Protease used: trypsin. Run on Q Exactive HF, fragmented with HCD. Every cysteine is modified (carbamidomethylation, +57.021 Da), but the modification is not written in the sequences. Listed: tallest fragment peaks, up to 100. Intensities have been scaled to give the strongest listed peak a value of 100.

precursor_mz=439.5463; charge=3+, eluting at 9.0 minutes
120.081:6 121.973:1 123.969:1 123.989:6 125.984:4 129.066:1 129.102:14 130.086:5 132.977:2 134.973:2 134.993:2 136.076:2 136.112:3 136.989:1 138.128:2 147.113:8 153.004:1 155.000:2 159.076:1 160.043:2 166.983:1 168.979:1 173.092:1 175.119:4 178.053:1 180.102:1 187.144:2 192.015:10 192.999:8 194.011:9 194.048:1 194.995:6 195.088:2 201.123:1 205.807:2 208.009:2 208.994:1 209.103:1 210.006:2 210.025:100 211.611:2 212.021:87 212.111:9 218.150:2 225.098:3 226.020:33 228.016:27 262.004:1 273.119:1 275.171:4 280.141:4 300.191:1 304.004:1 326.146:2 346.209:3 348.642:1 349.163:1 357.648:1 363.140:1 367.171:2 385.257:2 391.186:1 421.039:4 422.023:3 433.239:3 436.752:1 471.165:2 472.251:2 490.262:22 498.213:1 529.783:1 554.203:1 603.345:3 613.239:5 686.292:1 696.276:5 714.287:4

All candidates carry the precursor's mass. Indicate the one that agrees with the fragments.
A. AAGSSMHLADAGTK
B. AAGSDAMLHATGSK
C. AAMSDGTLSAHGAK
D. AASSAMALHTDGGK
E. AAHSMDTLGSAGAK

E fits best.

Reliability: 99%
Identified fragments: 490.262 y6; 129.102 y1-18; 147.113 y1; 130.086 y1-17; 696.276 b7-18; 613.239 b6; 275.171 y3; 714.287 b7; 280.141 b3; 346.209 y4; 603.345 y7; 433.239 y5; 367.171 b4; 472.251 y6-18; 218.150 y2; 348.642 b7-18^2; 357.648 b7^2; 349.163 b4-18; 686.292 a7; 498.213 b5; 201.123 y2-17